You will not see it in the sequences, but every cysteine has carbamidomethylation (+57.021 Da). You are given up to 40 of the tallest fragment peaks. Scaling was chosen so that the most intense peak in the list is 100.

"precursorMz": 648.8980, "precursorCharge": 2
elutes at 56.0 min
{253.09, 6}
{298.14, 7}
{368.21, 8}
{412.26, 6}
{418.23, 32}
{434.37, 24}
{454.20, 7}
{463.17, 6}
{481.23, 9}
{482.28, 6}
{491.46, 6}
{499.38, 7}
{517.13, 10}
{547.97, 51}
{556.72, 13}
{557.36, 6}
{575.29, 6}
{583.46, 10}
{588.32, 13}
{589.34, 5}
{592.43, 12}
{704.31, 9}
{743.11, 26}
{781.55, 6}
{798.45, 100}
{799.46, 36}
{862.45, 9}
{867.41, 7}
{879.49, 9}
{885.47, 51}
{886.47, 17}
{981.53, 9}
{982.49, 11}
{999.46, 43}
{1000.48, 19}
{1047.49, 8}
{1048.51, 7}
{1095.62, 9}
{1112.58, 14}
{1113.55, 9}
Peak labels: y4 418.23 | y6 588.32 | y8 798.45 | y9 885.47 | y10 999.46 | y11 1112.58 | y11²⁺ 556.72 | y12²⁺ 592.43 | b3 298.14 | b4 412.26 | b9 879.49 | y8-NH3 781.55 | y9-H2O 867.41 | y9-H2O²⁺ 434.37 | y10-H2O 981.53 | y10-NH3 982.49 | y10-H2O²⁺ 491.46 | y11-NH3 1095.62 | y11-H2O²⁺ 547.97 | y12-H2O²⁺ 583.46 | b5-H2O 481.23 | b9-NH3 862.45 | y6 iso1 589.34 | y8 iso1 799.46 | y9 iso1 886.47 | y10 iso1 1000.48 | y11 iso1 1113.55
Assignment: IALNSPLAVSLAK - high
PTMs: none; Chemical formula: C59H105N15O17; Matched intensity: 83%; Cleavages seen: 7 of 12; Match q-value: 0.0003; Species: Trypanosoma cruzi; Residues whose order the peaks leave open: P6-L7, A8-V9, S10-K13

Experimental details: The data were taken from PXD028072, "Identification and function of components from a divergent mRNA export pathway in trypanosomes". The sample was obtained from Trypanosoma cruzi Dm28c. Recorded for this sample: strain: Dm28c; treatment: pull-down bait TcSub2. Protein digestion was performed with trypsin. The peptides were measured on LTQ Orbitrap XL ETD. Expect fragment mass errors of up to 0.5 m/z.